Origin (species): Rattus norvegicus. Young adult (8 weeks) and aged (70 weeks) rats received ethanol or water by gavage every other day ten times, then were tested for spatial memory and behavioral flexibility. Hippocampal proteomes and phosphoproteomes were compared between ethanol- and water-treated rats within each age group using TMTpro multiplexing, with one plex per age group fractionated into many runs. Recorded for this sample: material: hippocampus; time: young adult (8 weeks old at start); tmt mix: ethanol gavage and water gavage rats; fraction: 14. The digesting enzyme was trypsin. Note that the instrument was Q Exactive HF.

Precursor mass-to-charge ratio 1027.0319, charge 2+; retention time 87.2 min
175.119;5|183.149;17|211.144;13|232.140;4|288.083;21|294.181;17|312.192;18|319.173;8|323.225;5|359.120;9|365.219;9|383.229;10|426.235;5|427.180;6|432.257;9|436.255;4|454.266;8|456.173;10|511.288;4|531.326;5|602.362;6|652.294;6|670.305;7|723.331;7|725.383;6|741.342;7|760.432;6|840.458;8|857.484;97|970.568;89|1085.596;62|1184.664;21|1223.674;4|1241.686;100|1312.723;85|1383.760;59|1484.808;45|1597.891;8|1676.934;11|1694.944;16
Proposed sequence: DGDAPLTAAGVDLPGTAVLSGR
Assignment confidence: 0.99
Competing matches: none
Modifications: none
Mass error: +0.2 ppm
Explained intensity: 96%
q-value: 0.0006
Taxon: Rattus norvegicus
Annotated peaks:
175.119: y1
232.140: y2
319.173: y3
432.257: y4
531.326: y5
602.362: y6
760.432: y8
857.484: y9
970.568: y10
1085.596: y11
1184.664: y12
1241.686: y13
1312.723: y14
1383.760: y15
1484.808: y16
1597.891: y17
1694.944: y18
288.083: b3
359.120: b4
456.173: b5
670.305: b7
741.342: b8
840.458: y9-NH3
1223.674: y13-H2O
1676.934: y18-H2O
652.294: b7-H2O
723.331: b8-H2O
183.149: PL-CO internal
211.144: PL internal
294.181: PLT-H2O internal
312.192: PLT internal
383.229: APLT internal
426.235: PGTAV internal
454.266: PLTAA internal
511.288: PLTAAG internal